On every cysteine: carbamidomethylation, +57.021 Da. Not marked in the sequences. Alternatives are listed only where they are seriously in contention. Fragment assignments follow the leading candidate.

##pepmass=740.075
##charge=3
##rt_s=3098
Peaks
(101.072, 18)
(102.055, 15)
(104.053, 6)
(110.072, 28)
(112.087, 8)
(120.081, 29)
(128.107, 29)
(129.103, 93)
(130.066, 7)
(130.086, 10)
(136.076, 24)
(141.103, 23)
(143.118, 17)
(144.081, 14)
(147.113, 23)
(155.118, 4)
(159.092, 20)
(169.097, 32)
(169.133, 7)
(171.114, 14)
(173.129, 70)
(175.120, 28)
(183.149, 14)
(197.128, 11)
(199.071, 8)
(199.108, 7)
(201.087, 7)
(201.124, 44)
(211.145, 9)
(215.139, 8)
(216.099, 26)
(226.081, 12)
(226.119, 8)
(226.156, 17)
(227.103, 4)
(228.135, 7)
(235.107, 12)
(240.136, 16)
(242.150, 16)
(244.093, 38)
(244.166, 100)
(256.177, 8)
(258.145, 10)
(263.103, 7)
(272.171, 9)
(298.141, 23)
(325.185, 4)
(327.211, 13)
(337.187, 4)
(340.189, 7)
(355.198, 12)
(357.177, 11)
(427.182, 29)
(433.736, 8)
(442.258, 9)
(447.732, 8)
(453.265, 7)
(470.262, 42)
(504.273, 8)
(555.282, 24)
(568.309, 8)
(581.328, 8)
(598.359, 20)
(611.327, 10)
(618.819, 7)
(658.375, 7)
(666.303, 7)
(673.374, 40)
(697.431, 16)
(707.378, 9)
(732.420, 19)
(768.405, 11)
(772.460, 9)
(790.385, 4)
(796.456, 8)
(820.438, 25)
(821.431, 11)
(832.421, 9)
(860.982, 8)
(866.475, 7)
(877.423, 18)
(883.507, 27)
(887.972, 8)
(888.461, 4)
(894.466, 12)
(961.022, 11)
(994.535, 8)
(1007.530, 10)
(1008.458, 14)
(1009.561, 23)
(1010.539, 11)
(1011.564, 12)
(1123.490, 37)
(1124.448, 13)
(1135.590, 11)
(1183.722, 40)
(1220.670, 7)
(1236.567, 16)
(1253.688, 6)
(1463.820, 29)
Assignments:
mz,ion
147.11,y1 +K
244.17,y2 +P
470.26,y4 +PE
598.36,y5 +K
697.43,y6 +V
883.51,y7 +W
442.26,y7^2
1011.56,y8 +Q
1253.69,y10 +EI
1463.82,y12 +PI
732.42,y12^2
796.46,y13^2 +K
860.98,y14^2 +E
961.02,y16^2 +AE
1009.56,y17^2 +P
673.37,y17^3
201.12,b2 +VT
129.10,y1-18
130.09,y1-17
226.16,y2-18
355.20,y3-18
581.33,y5-17
866.48,y7-17
433.74,y7-17^2
994.54,y8-17
173.13,a2
298.14,int PAE
340.19,int PIE
427.18,int PAEE
555.28,int PAEEK
101.07,imm(Q)
102.06,imm(E)
159.09,imm(W)
Candidates:
* VTPAEEKPIEIQWVKPEPK - confident, 99%
PTMs: none | Molecular formula: C103H164N24O30 | Calculated monoisotopic mass: 2217.2045 Da | Cleavages seen: 13 of 18 | Protein match: Ribosome biogenesis protein BRX1 homolog (BRIX1, Q8TDN6) | Position in protein: 308-326 | Taxon: Homo sapiens | Precursor neutral mass: 2217.203 Da | Residues whose order the peaks leave open: V1-T2, A4-E5, P8-I9, E10-I11, P16-E17

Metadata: Sample: Homo sapiens. Frag. method: HCD.